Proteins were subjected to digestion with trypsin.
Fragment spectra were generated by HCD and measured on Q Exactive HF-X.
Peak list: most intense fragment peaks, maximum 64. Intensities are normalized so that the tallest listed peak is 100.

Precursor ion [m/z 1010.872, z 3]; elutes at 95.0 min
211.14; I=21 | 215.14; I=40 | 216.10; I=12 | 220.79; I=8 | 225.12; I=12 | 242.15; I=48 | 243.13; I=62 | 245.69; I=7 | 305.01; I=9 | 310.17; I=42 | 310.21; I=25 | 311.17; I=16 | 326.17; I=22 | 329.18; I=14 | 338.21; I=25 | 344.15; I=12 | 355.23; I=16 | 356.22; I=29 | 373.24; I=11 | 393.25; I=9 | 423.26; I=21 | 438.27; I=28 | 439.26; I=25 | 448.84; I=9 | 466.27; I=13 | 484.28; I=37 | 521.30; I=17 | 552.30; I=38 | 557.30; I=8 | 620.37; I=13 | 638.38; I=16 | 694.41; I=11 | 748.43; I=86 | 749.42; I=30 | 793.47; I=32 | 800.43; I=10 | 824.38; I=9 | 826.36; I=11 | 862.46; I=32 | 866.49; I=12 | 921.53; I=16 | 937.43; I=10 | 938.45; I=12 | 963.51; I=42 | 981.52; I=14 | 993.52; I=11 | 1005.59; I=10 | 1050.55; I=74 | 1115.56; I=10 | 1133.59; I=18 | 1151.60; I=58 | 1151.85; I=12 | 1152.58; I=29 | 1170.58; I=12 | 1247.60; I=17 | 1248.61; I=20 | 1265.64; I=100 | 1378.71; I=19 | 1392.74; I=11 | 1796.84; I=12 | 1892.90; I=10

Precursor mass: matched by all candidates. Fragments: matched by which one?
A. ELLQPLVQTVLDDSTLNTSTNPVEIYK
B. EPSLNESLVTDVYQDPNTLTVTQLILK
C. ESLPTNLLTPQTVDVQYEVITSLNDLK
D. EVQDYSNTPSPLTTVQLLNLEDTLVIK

Candidate A: ELLQPLVQTVLDDSTLNTSTNPVEIYK.

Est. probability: 99%
Labelled peaks: y11 = 1265.64, y6 = 748.43, y9 = 1050.55, b2 = 243.13, y10 = 1151.60, int(LQ) = 242.15, y2 = 310.17, y8 = 963.51, a2 = 215.14, y4 = 552.30, b4 = 484.28, b7 = 793.47, y7 = 862.46, b3 = 356.22, int(QPLV) = 438.27, b3-H2O = 338.21, int(PLV) = 310.21, int(PVE) = 326.17, int(PL) = 211.14, y3 = 423.26, y11-NH3 = 1248.61, y12 = 1378.71, y10-H2O = 1133.59, y11-H2O = 1247.60, b8 = 921.53, int(PLVQTV) = 638.38, int(LLQ) = 355.23, int(NPV) = 311.17, int(VQT) = 329.18, b4-H2O = 466.27, int(LDD) = 344.15, int(NT) = 216.10, y16 = 1796.84, b2-H2O = 225.12, b6 = 694.41, y17-NH3 = 1892.90